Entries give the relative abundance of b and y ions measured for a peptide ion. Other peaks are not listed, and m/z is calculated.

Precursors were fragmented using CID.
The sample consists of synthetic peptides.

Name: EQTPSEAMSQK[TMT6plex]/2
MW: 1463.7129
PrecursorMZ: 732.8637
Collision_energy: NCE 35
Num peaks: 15
359.156 200 b3
376.276 533 y1
504.334 266 y2
505.263 200 y7++
553.789 999 y8++
591.366 799 y3
604.313 466 y9++
668.342 67 y10++
672.284 133 b6
722.407 266 y4
793.444 400 y5
874.361 133 b8
922.487 67 y6
1089.452 133 b10
1106.571 333 y8

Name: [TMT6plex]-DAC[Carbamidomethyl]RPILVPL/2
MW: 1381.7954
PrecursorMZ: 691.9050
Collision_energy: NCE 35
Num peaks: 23
229.155 150 y2
328.223 20 y3
345.197 70 b1
404.276 70 y7++
415.213 20 b5++
416.234 50 b2
441.307 10 y4
471.755 60 b6++
519.810 40 y9++
528.297 440 b7++
554.391 20 y5
576.265 60 b3
577.831 999 b8++
626.358 300 b9++
651.444 50 y6
732.366 50 b4
807.545 10 y7
829.419 10 b5
942.503 40 b6
967.576 30 y8
1038.613 110 y9
1055.587 90 b7
1154.655 490 b8

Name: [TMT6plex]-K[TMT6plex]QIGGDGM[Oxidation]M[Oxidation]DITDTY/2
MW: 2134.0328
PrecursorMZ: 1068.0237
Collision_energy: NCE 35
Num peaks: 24
557.835 40 b7++
587.428 110 b1
612.288 10 y5
631.352 40 b8++
704.870 30 b9++
715.487 130 b2
727.314 20 y6
762.384 310 b10++
818.926 210 b11++
828.571 260 b3
869.449 160 b12++
874.350 20 y7
885.592 160 b4
926.963 999 b13++
942.614 50 b5
977.487 110 b14++
1021.385 30 y8
1057.641 470 b6
1078.407 30 y9
1114.662 30 b7
1261.698 40 b8
1307.477 30 y12
1523.760 20 b10
1636.844 10 b11

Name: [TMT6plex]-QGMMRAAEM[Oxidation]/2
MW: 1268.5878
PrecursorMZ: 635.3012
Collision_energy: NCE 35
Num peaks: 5
358.229 83 b1
417.220 83 b5++
488.257 83 b7++
552.778 999 b8++
912.374 83 y8

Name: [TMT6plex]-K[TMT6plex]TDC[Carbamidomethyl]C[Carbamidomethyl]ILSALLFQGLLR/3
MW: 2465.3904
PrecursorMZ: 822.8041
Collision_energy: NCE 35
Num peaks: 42
288.203 31 y2
293.687 15 y5++
367.221 31 y6++
401.287 77 y3
402.255 369 b3++
458.309 138 y4
480.305 77 y8++
482.270 46 b4++
559.340 108 y10++
562.286 492 b5++
586.367 154 y5
587.428 108 b1
615.882 61 y11++
618.828 584 b6++
672.424 92 y12++
675.370 830 b7++
688.476 415 b2
718.886 476 b8++
733.436 999 y6
752.439 77 y13++
754.404 692 b9++
803.503 138 b3
810.946 538 b10++
832.455 77 y14++
846.520 476 y7
867.488 415 b11++
889.968 46 y15++
941.023 138 b12++
959.604 446 y8
963.533 77 b4
1005.052 138 b13++
1030.641 230 y9
1033.563 92 b14++
1090.105 138 b15++
1117.673 446 y10
1123.564 46 b5
1146.647 108 b16++
1230.757 323 y11
1236.648 15 b6
1343.841 46 y12
1349.732 31 b7
1663.902 77 y14

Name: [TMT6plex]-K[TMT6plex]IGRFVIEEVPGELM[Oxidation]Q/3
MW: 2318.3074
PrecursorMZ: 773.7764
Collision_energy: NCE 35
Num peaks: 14
294.112 30 y2
407.196 20 y3
636.931 30 b7++
690.313 310 y6
701.453 80 b8++
757.534 10 b3
765.974 110 b9++
789.381 10 y7
815.508 999 b10++
864.035 20 b11++
892.545 40 b12++
957.067 350 b13++
1013.609 420 b14++
1087.126 270 b15++

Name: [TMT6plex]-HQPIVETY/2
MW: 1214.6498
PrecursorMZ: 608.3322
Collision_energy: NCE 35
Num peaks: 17
182.081 60 y1
283.129 210 y2
353.216 330 b4++
367.229 100 b1
402.750 360 b5++
412.171 70 y3
467.271 989 b6++
495.288 619 b2
511.240 50 y4
517.795 999 b7++
592.340 10 b3
705.424 460 b4
721.377 240 y6
804.493 719 b5
849.435 40 y7
933.536 330 b6
1034.583 20 b7

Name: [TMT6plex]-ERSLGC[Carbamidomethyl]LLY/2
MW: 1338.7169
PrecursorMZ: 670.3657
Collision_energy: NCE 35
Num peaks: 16
295.165 30 y2
359.213 30 b1
386.729 30 b5++
466.745 230 b6++
515.314 50 b2
523.287 649 b7++
579.829 999 b8++
602.346 10 b3
625.301 50 y5
715.430 20 b4
772.451 20 b5
825.417 10 y7
932.482 30 b6
981.519 40 y8
1045.566 150 b7
1158.650 40 b8

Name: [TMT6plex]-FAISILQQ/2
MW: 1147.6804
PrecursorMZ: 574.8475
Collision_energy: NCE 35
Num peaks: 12
275.135 270 y2
377.239 30 b1
388.219 290 y3
448.276 50 b2
501.303 180 y4
588.335 130 y5
648.392 70 b4
701.419 40 y6
761.476 709 b5
772.456 20 y7
874.560 869 b6
1002.619 999 b7